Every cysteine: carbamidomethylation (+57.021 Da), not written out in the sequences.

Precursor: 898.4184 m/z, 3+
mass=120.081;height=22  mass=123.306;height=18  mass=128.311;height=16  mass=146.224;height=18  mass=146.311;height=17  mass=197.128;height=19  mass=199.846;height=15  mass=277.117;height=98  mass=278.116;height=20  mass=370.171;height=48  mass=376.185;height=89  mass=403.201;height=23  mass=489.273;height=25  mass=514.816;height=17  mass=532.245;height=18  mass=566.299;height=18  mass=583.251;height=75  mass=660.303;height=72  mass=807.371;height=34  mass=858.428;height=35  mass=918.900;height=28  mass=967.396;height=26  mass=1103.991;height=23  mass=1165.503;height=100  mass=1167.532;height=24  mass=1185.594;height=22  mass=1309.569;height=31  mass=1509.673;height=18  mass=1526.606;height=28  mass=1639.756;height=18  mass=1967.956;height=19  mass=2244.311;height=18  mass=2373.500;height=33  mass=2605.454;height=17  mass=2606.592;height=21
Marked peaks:
403.201: y4
532.245: y5
660.303: y7
807.371: y8
967.396: y9
1165.503: y11
583.251: y11²⁺
1309.569: y13
1526.606: y15
277.117: b2
376.185: b3
489.273: b4
858.428: b8
197.128: PV internal
370.171: PSGQ internal
120.081: immonium F
Best hit: FEVLPSGQPVLGCGSPTCFGAENGGR
Est. probability: 0.90
Runners-up: -
Modified residues: only the fixed ones | Monoisotopic mass: 2692.2374 Da | Precursor error: -1.5 ppm | Share of listed intensity explained: 66% | Bonds covered: 12 of 25 | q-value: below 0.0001 | Source protein: Warthog protein 1 (wrt-1, Q94128) | Position in protein: 33-58 | Protein's organism: Caenorhabditis elegans | Observed mass: 2692.233 Da | Stretches of unproven order: F1-E2, P5-Q8, P9-L11, G12-C13, G14-S15, P16-T17, G20-A21, N23-R26

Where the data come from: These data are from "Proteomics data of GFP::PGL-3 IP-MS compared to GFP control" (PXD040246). The sample was obtained from Caenorhabditis elegans. Experimental condition: material: embryos; treatment: heat stress (26 °C); extract: GFP-Trap immunoprecipitation. Proteins were cut into peptides with trypsin. The mass spectrometer used was Orbitrap Exploris 480, with HCD as the fragmentation method.